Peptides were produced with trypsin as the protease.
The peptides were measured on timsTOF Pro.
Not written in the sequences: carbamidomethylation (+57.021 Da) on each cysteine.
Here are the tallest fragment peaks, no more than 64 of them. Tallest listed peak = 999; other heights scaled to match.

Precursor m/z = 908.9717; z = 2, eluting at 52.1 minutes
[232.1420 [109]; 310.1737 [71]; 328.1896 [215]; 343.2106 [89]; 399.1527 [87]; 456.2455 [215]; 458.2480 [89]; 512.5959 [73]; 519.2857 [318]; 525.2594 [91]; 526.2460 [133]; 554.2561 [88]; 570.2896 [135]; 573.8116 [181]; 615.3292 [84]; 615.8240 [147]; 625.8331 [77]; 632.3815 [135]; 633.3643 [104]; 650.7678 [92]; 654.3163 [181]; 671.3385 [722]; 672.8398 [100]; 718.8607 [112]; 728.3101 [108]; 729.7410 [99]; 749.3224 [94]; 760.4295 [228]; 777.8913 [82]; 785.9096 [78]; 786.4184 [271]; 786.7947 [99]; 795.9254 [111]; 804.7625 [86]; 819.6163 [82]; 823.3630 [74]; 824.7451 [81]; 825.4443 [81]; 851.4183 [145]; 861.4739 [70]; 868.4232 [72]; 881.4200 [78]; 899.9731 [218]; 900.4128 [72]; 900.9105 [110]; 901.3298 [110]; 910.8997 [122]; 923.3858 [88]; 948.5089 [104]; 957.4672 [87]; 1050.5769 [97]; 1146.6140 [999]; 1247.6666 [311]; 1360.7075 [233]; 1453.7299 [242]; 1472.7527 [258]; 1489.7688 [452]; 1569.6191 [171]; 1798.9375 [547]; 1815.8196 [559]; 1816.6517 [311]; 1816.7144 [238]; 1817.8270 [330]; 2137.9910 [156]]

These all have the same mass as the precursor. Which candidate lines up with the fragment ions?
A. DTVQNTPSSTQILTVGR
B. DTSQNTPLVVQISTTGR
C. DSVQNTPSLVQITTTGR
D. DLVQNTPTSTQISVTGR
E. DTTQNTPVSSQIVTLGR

(D)

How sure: 0.99
Assignments:
| m/z | ion |
|---|---|
| 232.14 | y2 |
| 519.29 | y5 |
| 632.38 | y6 |
| 760.43 | y7 |
| 861.47 | y8 |
| 948.51 | y9 |
| 1146.61 | y11 |
| 573.81 | y11++ |
| 1247.67 | y12 |
| 1489.77 | y14 |
| 328.19 | b3 |
| 456.25 | b4 |
| 570.29 | b5 |
| 671.34 | b6 |
| 615.33 | y12-H2O++ |
| 615.82 | y12-NH3++ |
| 672.84 | y13-NH3++ |
| 1472.75 | y14-NH3 |
| 785.91 | y15-H2O++ |
| 786.42 | y15-NH3++ |
| 310.17 | b3-H2O |
| 654.32 | b6-NH3 |
| 851.42 | b8-H2O |
| 899.97 | p-H2O++ |